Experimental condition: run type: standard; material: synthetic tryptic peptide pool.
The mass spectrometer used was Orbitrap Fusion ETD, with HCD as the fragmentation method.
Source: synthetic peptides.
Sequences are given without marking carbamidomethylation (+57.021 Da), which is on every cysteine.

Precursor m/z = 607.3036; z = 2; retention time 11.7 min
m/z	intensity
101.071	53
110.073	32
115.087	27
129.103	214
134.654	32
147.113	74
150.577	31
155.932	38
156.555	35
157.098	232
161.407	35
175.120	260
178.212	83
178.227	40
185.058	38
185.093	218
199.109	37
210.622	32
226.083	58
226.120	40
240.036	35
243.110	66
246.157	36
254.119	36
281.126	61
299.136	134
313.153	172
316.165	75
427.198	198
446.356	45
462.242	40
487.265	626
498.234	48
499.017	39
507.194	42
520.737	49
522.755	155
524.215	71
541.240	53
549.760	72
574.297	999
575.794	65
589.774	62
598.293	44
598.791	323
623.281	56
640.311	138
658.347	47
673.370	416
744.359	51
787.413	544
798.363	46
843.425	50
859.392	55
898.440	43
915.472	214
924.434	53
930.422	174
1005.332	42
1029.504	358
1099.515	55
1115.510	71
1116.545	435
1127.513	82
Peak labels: 175.120 = y1 +R | 487.265 = y4 +PSQ | 574.297 = y5 +S | 673.370 = y6 +V | 787.413 = y7 +N | 915.472 = y8 +Q | 1029.504 = y9 +N | 1116.545 = y10 +S | 185.093 = b2 +PS | 299.136 = b3 +N | 427.198 = b4 +Q | 541.240 = b5 +N | 640.311 = b6 +V | 898.440 = y8-NH3 | 1099.515 = y10-NH3 | 281.126 = b3-H2O | 524.215 = b5-NH3 | 623.281 = b6-NH3 | 157.098 = a2 | 598.293 = parent-H2O++ | 598.791 = parent-NH3++ | 243.110 = internal-NQ | 313.153 = internal-PSQ | 101.071 = Q immonium
Ranked matches:
1. PSNQNVSPSQR, probability 99%
Elemental formula: C48H80N18O19; Theoretical neutral mass: 1212.5847 Da; Mass error: +6.5 ppm; Intensity explained: 71%; Bonds covered: 8 of 10; Specificity: one end was not made by the enzyme